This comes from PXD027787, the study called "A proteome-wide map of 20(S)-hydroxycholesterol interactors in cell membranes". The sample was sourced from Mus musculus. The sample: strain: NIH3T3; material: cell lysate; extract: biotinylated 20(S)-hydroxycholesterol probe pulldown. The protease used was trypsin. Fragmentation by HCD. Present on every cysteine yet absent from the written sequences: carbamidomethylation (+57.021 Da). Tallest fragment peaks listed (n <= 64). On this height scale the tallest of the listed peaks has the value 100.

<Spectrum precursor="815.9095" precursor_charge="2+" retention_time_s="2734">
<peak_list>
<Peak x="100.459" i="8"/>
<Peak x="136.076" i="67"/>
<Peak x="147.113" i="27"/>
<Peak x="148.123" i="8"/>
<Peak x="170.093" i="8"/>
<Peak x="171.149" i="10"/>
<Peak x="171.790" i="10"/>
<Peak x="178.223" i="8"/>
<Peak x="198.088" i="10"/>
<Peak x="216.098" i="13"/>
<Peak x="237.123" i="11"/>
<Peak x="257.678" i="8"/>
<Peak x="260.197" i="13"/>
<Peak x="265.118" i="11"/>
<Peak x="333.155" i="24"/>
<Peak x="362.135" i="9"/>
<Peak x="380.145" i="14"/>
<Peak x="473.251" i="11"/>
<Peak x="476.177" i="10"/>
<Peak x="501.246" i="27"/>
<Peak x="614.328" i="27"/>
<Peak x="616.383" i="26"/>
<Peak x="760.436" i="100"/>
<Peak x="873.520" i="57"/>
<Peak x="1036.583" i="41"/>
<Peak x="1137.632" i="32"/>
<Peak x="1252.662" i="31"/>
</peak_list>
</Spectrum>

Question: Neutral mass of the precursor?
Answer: By the relation M = (m/z − 1.00728) × 2, M is 1629.804 Da.

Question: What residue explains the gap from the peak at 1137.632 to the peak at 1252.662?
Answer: The observed gap, 115.030, agrees with the residue mass of aspartate (D), 115.027.

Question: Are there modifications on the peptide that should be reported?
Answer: Nope.

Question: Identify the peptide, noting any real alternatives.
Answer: GGTYDTYIGSGWLIK (prob. 0.99)

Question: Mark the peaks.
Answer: 136.076: imm Y, 147.113: y1, 198.088: b3-H2O, 216.098: b3, 237.123: int TY-CO, 260.197: y2, 265.118: int TY, 362.135: int TYD-H2O, 380.145: int TYD, 476.177: b5-H2O, 616.383: y5, 760.436: y7, 873.520: y8, 1036.583: y9, 1137.632: y10, 1252.662: y11

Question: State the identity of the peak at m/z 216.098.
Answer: Ion: b3. m/z: 216.098. Corresponds to the first 3 residues (GGT), charge 1+.